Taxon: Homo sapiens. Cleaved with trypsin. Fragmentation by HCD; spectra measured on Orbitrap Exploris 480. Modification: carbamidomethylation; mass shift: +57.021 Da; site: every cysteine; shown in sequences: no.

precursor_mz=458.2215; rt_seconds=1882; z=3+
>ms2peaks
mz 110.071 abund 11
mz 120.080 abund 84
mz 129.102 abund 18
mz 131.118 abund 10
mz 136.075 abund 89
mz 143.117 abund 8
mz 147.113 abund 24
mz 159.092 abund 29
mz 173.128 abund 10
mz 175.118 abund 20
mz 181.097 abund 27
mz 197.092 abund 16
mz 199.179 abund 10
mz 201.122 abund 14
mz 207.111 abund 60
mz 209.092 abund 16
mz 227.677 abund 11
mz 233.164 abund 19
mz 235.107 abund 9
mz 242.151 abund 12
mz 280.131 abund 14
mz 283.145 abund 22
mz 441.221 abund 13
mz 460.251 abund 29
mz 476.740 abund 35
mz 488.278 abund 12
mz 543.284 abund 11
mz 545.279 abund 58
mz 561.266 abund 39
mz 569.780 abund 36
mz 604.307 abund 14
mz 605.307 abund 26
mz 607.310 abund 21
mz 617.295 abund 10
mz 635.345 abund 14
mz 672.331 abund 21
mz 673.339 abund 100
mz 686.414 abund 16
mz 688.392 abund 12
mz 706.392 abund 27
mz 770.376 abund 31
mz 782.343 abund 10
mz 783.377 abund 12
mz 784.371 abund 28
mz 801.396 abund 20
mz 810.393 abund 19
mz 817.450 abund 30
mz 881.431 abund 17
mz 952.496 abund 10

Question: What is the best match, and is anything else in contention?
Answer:
1) AYWAAHQPWSR (confident)

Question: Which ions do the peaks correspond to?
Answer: 673.34: y5+ | 136.08: imm. Y | 207.11: a2+ | 545.28: y4+ | 561.27: y9-NH3++ | 569.78: y9++ | 476.74: y8++ | 159.09: imm. W | 175.12: y1+ | 810.39: y6+ | 881.43: y7+ | 441.22: y7++ | 110.07: imm. H | 235.11: b2+

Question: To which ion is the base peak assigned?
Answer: The identity of the m/z 673.339 peak is y5+: the last 5 residues (QPWSR), charge 1+.

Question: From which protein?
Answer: Bone marrow proteoglycan (PRG2, P13727), residues 183 to 193.

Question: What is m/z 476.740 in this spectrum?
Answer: The ion y8++ gives the peak at m/z 476.740; it corresponds to the last 8 residues (AAHQPWSR), charge 2+.

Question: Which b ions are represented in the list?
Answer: b2.